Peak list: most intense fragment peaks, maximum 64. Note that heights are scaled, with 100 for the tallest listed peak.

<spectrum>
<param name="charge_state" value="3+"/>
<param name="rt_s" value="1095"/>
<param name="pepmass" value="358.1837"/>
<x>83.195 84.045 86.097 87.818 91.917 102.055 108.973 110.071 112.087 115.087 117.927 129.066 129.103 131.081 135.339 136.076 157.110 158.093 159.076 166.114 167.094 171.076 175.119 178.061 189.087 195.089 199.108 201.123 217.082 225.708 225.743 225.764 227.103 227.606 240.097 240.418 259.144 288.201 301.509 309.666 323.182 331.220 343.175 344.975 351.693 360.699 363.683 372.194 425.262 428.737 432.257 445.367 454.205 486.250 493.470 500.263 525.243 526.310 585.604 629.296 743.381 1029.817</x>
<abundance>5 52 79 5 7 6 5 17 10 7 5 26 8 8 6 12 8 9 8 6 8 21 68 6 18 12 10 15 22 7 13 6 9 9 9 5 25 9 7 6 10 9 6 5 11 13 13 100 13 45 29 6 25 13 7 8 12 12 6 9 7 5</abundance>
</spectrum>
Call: TDIPEGERR (confident, 99%)
Modifications: none | Formula: C43H73N15O17 | Share of listed intensity explained: 57% | Bond coverage: 6 of 8 | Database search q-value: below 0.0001 | From protein: 10 kDa chaperonin (OGH68_13120, A0ABY6I900) | Location: 32-40 | Species: Streptomyces peucetius
What each peak is: {"84.05": "imm. E-H2O", "86.10": "imm. L/I", "102.06": "imm. E", "112.09": "imm. R-NH3", "157.11": "y1-H2O", "158.09": "y1-NH3", "166.11": "y2 2+", "175.12": "y1", "189.09": "a2", "199.11": "PE-CO internal", "217.08": "b2", "227.10": "PE internal", "259.14": "y4 2+", "331.22": "y2", "343.18": "GER internal", "363.68": "y6-NH3 2+", "372.19": "y6 2+", "428.74": "y7 2+", "486.25": "y8 2+", "500.26": "y4-NH3", "629.30": "y5-NH3", "743.38": "y6"}

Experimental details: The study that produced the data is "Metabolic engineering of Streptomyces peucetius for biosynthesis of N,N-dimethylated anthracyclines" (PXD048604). Biological source: Streptomyces peucetius subsp. caesius. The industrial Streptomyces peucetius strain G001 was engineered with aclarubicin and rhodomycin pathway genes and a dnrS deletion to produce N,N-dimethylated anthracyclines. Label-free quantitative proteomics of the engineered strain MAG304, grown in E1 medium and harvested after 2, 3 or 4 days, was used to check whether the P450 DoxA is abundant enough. The protein sample was treated with trypsin for digestion. Spectra from Q Exactive HF, fragmentation method HCD.